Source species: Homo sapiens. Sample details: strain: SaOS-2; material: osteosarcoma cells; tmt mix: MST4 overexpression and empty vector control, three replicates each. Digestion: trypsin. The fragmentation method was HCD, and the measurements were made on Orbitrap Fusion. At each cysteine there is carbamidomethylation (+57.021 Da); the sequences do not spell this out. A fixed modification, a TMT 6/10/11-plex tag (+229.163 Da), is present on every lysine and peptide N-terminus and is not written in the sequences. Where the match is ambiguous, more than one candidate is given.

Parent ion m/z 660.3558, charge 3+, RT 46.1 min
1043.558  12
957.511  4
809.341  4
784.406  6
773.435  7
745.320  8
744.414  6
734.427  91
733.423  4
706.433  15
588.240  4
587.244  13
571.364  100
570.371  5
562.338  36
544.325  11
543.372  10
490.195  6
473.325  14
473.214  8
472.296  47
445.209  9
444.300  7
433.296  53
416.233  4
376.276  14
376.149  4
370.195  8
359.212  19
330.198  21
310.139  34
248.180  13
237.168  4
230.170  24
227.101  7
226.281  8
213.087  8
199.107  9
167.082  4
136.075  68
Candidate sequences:
1) ELVYPPDYNPEGK: 0.99
Modified residues: only the fixed ones
Theoretical neutral mass: 1978.0453 Da
Bonds covered: 10 of 12
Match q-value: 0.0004
Protein match: X-ray repair cross-complementing protein 6 (XRCC6, P12956)
Precursor neutral mass: 1978.046 Da
Peak annotations:
- y1, 376.276
- y2, 433.296
- y3, 562.338
- y4^2, 330.198
- y5, 773.435
- b1, 359.212
- b2, 472.296
- b3, 571.364
- b4, 734.427
- b7, 1043.558
- y3-H2O, 544.325
- a2, 444.300
- a3, 543.372
- a4, 706.433
- internal PE-CO, 199.107
- internal PD, 213.087
- internal PE, 227.101
- internal PPD, 310.139
- internal PDY, 376.149
- internal PDYN, 490.195
- internal PPDYN, 587.244
- imm. Y, 136.075
- intact tag, 230.170